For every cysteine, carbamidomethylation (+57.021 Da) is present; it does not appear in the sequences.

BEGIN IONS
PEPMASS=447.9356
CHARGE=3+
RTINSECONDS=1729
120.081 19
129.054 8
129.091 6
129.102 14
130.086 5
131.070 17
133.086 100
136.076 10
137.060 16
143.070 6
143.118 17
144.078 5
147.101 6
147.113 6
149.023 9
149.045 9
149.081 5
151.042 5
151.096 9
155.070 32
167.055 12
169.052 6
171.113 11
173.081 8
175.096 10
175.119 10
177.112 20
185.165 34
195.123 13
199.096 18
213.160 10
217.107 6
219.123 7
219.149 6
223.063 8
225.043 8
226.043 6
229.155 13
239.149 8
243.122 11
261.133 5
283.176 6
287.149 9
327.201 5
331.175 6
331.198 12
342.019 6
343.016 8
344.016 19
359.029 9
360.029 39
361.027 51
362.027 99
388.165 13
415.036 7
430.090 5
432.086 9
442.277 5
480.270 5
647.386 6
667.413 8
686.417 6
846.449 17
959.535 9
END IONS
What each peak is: 147.113 y1 +K, 331.198 y3 +PS, 686.417 y6 +NLK, 846.449 y7 +C, 959.535 y8 +L, 480.270 y8++, 213.160 b2 +LV, 129.102 y1-H2O, 130.086 y1-NH3, 185.165 a2
Best hit: LVAVLCNLKPSK
ID confidence: 90%
Other possibilities: n/a
Modifications: only the fixed ones; Cleavages seen: 6 of 11; Taxon: Drosophila melanogaster; Neutral mass: 1340.785 Da; Order taken from the database: L1-V2, A3-V4, N7-K9, P10-S11

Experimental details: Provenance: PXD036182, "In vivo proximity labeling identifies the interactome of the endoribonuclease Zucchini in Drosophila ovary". Material from Drosophila melanogaster was analysed. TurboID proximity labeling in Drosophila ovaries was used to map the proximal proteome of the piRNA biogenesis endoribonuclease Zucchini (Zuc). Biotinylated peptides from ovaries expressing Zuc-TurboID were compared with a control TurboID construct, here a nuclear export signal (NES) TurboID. Digestion protease: trypsin. MS2 spectra: HCD, acquired on Orbitrap Eclipse.